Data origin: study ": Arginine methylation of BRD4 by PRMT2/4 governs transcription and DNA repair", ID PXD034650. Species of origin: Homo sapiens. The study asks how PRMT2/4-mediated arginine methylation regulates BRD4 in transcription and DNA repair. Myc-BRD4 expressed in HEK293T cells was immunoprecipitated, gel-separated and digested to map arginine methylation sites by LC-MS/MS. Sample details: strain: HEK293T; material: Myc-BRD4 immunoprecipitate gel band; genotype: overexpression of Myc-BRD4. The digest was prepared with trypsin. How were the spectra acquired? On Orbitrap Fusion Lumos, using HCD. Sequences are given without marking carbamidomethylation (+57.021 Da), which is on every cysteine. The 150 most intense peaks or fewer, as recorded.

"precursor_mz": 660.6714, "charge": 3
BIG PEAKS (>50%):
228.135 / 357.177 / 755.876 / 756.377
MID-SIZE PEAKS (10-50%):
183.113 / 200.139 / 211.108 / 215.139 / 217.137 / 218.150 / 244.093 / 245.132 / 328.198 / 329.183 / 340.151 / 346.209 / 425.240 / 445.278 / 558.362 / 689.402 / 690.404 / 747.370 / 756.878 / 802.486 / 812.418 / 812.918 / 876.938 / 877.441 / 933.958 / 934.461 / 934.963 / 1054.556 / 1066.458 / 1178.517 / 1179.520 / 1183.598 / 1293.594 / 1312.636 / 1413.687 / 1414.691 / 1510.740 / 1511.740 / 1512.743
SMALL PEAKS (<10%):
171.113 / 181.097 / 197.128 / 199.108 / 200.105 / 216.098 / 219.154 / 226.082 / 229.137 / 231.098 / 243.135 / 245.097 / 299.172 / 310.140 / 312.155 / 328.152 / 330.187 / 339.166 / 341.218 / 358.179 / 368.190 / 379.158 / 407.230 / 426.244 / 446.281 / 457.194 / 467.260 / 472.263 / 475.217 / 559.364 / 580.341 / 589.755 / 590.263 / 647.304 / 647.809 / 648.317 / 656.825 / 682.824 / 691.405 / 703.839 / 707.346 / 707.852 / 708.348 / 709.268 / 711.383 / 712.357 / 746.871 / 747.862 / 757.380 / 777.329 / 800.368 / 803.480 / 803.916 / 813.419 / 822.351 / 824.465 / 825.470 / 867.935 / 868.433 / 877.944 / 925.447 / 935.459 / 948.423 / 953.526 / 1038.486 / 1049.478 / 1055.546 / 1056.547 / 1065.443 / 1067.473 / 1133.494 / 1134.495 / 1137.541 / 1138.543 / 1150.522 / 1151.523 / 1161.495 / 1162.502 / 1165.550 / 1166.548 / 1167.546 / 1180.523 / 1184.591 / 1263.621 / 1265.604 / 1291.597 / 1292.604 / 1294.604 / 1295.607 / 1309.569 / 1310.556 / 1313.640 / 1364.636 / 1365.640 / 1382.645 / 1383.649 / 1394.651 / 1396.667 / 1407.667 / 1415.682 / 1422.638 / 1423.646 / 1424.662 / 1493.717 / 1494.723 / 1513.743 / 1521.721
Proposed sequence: INELPTEETEIMIVQAK, carrying a sodium ion in place of a proton (+21.982 Da) at an undetermined site
Probability correct: 0.90
Taxon: Homo sapiens
Fragment matches:
* 171.11 = internal-PT-CO
* 181.10 = internal-PT-H2O
* 199.11 = internal-PT
* 200.11 = internal-QA
* 200.14 = a2+
* 211.11 = b2-NH3+
* 215.14 = internal-EL-CO
* 216.10 = internal-NE-CO
* 217.14 = internal-IM-CO
* 218.15 = y2+
* 219.15 = y2+ 13C
* 226.08 = internal-NE-H2O
* 228.14 = b2+
* 229.14 = b2+ 13C
* 231.10 = internal-TE
* 243.14 = internal-EL
* 244.09 = internal-NE
* 245.10 = internal-NE 13C
* 245.13 = internal-IM
* 299.17 = internal-VQA
* 310.14 = internal-PTE-H2O
* 328.15 = internal-PTE
* 328.20 = y3-H2O+
* 329.18 = a3+
* 330.19 = a3+ 13C
* 339.17 = b3-H2O+
* 340.15 = b3-NH3+
* 341.22 = internal-IVQ
* 346.21 = y3+
* 357.18 = b3+
* 358.18 = b3+ 13C
* 445.28 = y4+
* 446.28 = y4+ 13C
* 472.26 = internal-MIVQ
* 558.36 = y5+
* 559.36 = y5+ 13C
* 656.83 = y11++
* 689.40 = y6+
* 690.40 = y6+ 13C
* 691.41 = y6+ 13C2
* 707.35 = y12++
* 707.85 = y12++ 13C
* 708.35 = y12++ 13C2
* 709.27 = internal-PTEE[+21.9819]TE
* 746.87 = y13-H2O++
* 747.37 = y13-NH3++
* 755.88 = y13++
* 756.38 = y13++ 13C
* 756.88 = y13++ 13C2
* 757.38 = y13++ 13C3
* 802.49 = y7+
* 812.42 = y14++
* 812.92 = y14++ 13C
* 813.42 = y14++ 13C2
* 867.94 = y15-H2O++
* 868.43 = y15-H2O++ 13C
* 876.94 = y15++
* 877.44 = y15++ 13C
* 877.94 = y15++ 13C2
* 925.45 = y16-NH3++
* 933.96 = y16++
* 934.46 = y16++ 13C
* 934.96 = y16++ 13C2
* 935.46 = y16++ 13C3
* 948.42 = b8+
* 1049.48 = b9+
* 1150.52 = a10+
* 1151.52 = a10+ 13C
* 1161.50 = b10-NH3+
* 1162.50 = b10-NH3+ 13C
* 1178.52 = b10+
* 1179.52 = b10+ 13C
* 1180.52 = b10+ 13C2
* 1183.60 = y10+
* 1184.59 = y10+ 13C
* 1291.60 = b11+
* 1292.60 = b11+ 13C
* 1312.64 = y11+
* 1313.64 = y11+ 13C
* 1394.65 = a12+
* 1396.67 = y12-NH3+
* 1413.69 = y12+
* 1414.69 = y12+ 13C
* 1422.64 = b12+
* 1423.65 = b12+ 13C
* 1493.72 = y13-NH3+
* 1494.72 = y13-NH3+ 13C
* 1510.74 = y13+
* 1511.74 = y13+ 13C
* 1512.74 = y13+ 13C2
* 1513.74 = y13+ 13C3